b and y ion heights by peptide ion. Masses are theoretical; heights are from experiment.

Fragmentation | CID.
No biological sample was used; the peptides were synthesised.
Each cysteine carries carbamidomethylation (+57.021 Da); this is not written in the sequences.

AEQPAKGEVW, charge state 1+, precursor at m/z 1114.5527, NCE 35
329.146 : 11 b3
426.198 : 17 b4
433.208 : 2 y3
490.230 : 1 y4
497.235 : 105 b5
618.325 : 248 y5
625.330 : 81 b6
682.352 : 116 b7
689.362 : 33 y6
786.414 : 999 y7
811.394 : 506 b8
910.463 : 990 b9
914.473 : 58 y8
1043.516 : 10 y9

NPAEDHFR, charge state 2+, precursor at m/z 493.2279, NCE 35
175.119 : 41 y1
212.103 : 189 b2
283.140 : 152 b3
287.640 : 17 y4^2
322.187 : 151 y2
352.162 : 10 y5^2
387.680 : 515 y6^2
406.172 : 6 b7^2
412.183 : 229 b4
436.206 : 999 y7^2
459.246 : 365 y3
527.210 : 169 b5
574.273 : 602 y4
664.269 : 93 b6
703.316 : 711 y5
774.353 : 266 y6
811.337 : 63 b7
871.406 : 12 y7

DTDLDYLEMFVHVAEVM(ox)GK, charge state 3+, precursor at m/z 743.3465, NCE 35
217.082 : 34 b2
290.144 : 9 y5^2
325.663 : 13 y6^2
332.109 : 124 b3
351.170 : 11 y3
375.197 : 19 y7^2
443.726 : 139 y8^2
445.193 : 94 b4
450.238 : 65 y4
493.260 : 49 y9^2
560.220 : 142 b5
566.795 : 303 y10^2
579.281 : 191 y5
632.315 : 273 y11^2
650.318 : 143 y6
696.836 : 500 y12^2
723.283 : 118 b6
749.386 : 12 y7
753.378 : 195 y13^2
789.861 : 53 b13^2
825.379 : 76 b14^2
834.910 : 576 y14^2
836.367 : 141 b7
886.445 : 128 y8
892.423 : 999 y15^2
939.435 : 58 b16^2
948.965 : 208 y16^2
965.410 : 82 b8
985.514 : 48 y9
1006.479 : 997 y17^2
1012.953 : 20 b17^2
1041.463 : 124 b18^2
1096.450 : 63 b9
1132.582 : 12 y10
1243.519 : 64 b10
1342.587 : 7 b11
1578.714 : 3 b13

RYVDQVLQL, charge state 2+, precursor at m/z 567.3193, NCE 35
260.160 : 164 y2
320.172 : 9 b2
373.245 : 132 y3
381.201 : 71 b6^2
419.240 : 48 b3
437.743 : 564 b7^2
472.313 : 53 y4
501.772 : 999 b8^2
534.267 : 58 b4
600.372 : 20 y5
662.326 : 77 b5
715.398 : 24 y6
761.394 : 448 b6
814.467 : 6 y7
874.478 : 582 b7
977.530 : 3 y8
1002.537 : 85 b8

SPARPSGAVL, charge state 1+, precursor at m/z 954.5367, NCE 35
359.229 : 1 y4
412.230 : 999 b4
446.261 : 9 y5
509.283 : 51 b5
543.314 : 523 y6
596.315 : 80 b6
653.337 : 107 b7
699.415 : 441 y7
724.374 : 218 b8
770.452 : 496 y8
823.442 : 956 b9
867.505 : 78 y9

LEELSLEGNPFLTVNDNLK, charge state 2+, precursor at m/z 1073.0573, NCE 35
372.177 : 48 b3
374.240 : 25 y3
485.261 : 32 b4
489.267 : 41 y4
532.293 : 2 y9^2
572.293 : 29 b5
580.819 : 5 y10^2
603.310 : 272 y5
666.351 : 11 y12^2
685.377 : 64 b6
702.378 : 212 y6
787.415 : 37 y14^2
803.426 : 644 y7
814.419 : 93 b7
830.931 : 12 y15^2
871.441 : 53 b8
887.473 : 47 y16^2
916.510 : 198 y8
951.994 : 59 y17^2
985.484 : 227 b9
1016.515 : 5 y18^2
1063.578 : 55 y9
1082.536 : 13 b10
1160.631 : 999 y10
1229.605 : 52 b11
1274.674 : 161 y11
1331.695 : 488 y12
1342.689 : 192 b12
1443.737 : 78 b13
1460.738 : 245 y13
1542.805 : 44 b14
1573.822 : 76 y14
1656.848 : 19 b15
1660.854 : 81 y15
1771.875 : 19 b16
1773.938 : 16 y16
1885.918 : 11 b17
1902.981 : 2 y17
1999.002 : 14 b18